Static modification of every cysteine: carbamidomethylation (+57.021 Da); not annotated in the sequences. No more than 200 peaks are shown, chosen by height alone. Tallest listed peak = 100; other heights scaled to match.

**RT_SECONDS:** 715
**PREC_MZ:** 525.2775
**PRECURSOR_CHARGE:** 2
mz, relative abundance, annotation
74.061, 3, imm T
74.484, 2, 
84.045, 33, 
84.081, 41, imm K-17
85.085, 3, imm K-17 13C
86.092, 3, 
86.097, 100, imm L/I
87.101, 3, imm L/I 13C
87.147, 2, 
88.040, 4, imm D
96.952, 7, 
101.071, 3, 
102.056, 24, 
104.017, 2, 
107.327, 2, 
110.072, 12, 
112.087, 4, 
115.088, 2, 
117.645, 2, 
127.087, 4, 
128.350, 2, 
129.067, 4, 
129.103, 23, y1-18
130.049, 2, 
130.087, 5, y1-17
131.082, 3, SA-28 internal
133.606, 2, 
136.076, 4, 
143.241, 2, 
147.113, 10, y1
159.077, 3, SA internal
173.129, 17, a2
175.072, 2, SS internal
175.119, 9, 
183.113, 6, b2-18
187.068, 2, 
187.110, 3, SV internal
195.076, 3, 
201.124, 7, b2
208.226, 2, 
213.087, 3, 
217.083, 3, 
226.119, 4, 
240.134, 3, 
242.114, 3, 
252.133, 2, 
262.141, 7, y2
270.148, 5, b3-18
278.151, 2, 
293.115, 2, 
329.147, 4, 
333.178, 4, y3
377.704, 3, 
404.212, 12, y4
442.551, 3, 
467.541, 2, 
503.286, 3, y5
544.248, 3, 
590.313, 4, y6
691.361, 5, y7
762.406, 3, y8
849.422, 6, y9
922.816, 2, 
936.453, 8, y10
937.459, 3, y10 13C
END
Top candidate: ISSATSVAADK, confident
Modified residues: none
Backbone bonds with an ion: 10 of 10
Stretches of unproven order: none

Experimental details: Enzymatic digestion was performed using trypsin. Fragmentation: HCD.